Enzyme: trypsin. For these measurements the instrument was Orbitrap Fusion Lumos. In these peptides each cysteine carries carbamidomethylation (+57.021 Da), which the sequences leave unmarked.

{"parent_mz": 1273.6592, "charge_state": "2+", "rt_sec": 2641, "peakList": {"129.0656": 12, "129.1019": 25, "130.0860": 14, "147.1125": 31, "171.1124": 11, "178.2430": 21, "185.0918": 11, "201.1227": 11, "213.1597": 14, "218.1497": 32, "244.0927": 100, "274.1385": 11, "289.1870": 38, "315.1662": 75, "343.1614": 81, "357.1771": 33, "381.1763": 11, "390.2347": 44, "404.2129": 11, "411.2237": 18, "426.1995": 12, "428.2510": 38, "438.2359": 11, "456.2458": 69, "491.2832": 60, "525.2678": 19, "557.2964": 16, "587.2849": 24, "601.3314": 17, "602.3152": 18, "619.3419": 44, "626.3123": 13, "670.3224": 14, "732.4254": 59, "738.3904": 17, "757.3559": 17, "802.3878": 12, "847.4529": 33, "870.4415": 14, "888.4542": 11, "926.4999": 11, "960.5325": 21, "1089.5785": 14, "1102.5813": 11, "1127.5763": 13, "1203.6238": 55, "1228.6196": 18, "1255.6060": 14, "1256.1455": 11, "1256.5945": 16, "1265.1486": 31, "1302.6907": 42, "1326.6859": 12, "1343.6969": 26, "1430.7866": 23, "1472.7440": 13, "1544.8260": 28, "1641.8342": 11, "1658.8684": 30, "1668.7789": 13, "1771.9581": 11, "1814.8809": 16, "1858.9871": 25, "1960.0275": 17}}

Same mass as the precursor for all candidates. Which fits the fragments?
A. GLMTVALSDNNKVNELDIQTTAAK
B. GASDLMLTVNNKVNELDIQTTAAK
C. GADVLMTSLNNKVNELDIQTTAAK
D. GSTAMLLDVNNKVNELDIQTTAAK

The answer is C.

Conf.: near certain, 99%
Annotated peaks: 129.0656 b2, 129.1019 y1-H2O, 130.0860 y1-NH3, 147.1125 y1, 201.1227 y2-NH3, 213.1597 int. VL, 218.1497 y2, 244.0927 b3, 274.1385 int. TTA, 289.1870 y3, 315.1662 a4, 343.1614 b4, 357.1771 int. NEL, 390.2347 y4, 428.2510 a5, 438.2359 b5-H2O, 456.2458 b5, 491.2832 y5, 587.2849 b6, 601.3314 y6-H2O, 602.3152 y6-NH3, 619.3419 y6, 670.3224 b7-H2O, 732.4254 y7, 757.3559 b8-H2O, 847.4529 y8, 870.4415 b9-H2O, 888.4542 b9, 960.5325 y9, 1089.5785 y10, 1102.5813 y20²⁺, 1203.6238 y11, 1265.1486 p-NH3²⁺, 1302.6907 y12, 1343.6969 b13, 1430.7866 y13, 1544.8260 y14, 1641.8342 y15-NH3, 1658.8684 y15, 1771.9581 y16, 1814.8809 b17, 1858.9871 y17, 1960.0275 y18